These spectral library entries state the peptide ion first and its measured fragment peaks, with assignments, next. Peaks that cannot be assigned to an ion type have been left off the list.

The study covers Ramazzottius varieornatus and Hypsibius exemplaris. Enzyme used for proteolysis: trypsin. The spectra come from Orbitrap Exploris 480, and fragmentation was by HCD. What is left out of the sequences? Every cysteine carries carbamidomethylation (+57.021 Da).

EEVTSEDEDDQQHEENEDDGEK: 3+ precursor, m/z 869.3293
(189.09,101) <int(TS)>
(201.12,190) <int(VT)>
(231.10,542) <a2>
(241.08,369) <b2-18>
(259.09,1000) <b2>
(333.18,417) <y3>
(340.15,209) <b3-18>
(358.16,175) <b3>
(441.20,287) <b4-18>
(448.20,231) <y4>
(563.23,100) <y5>
(720.78,115) <y12-17^2+>
(786.81,137) <y13^2+>
(806.31,99) <y7>
(844.32,155) <y14^2+>
(899.84,91) <y15-18^2+>
(900.33,79) <y15-17^2+>
(908.85,185) <y15^2+>
(935.36,130) <y8>
(957.86,85) <b16^2+>
(966.35,365) <y16^2+>
(1021.89,156) <y17-18^2+>
(1022.37,138) <b17^2+>
(1030.87,296) <y17^2+>
(1064.40,236) <y9>
(1074.40,670) <y18^2+>
(1115.91,87) <y19-18^2+>
(1116.41,216) <y19-17^2+>
(1124.93,681) <y19^2+>
(1174.45,233) <y20^2+>
(1201.46,328) <y10>
(1329.53,86) <y11>
(1572.61,67) <y13>
How sure: 99%

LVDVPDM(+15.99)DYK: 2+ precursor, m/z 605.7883
(185.16,1000) <a2>
(213.16,432) <b2>
(310.18,97) <y2>
(328.19,687) <b3>
(475.15,155) <int(PDM(+15.99)D)>
(572.24,133) <y4>
(784.32,838) <y6>
(883.38,117) <y7>
(934.42,304) <y8-64>
(998.42,563) <y8>
How sure: 99%

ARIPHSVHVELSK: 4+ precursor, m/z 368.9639
(228.15,178) <b2>
(234.15,545) <y2>
(288.17,203) <b5^2+>
(300.17,223) <b8^3+>
(331.69,266) <b6^2+>
(341.23,292) <b3>
(347.23,248) <y3>
(356.70,238) <y6^2+>
(376.21,214) <b10^3+>
(449.75,1000) <b8^2+>
(458.26,180) <y4-18>
(476.27,368) <y4>
(499.29,131) <b9^2+>
(563.81,412) <b10^2+>
(575.34,226) <b5>
(733.45,157) <a7>
(761.44,772) <b7>
How sure: 99%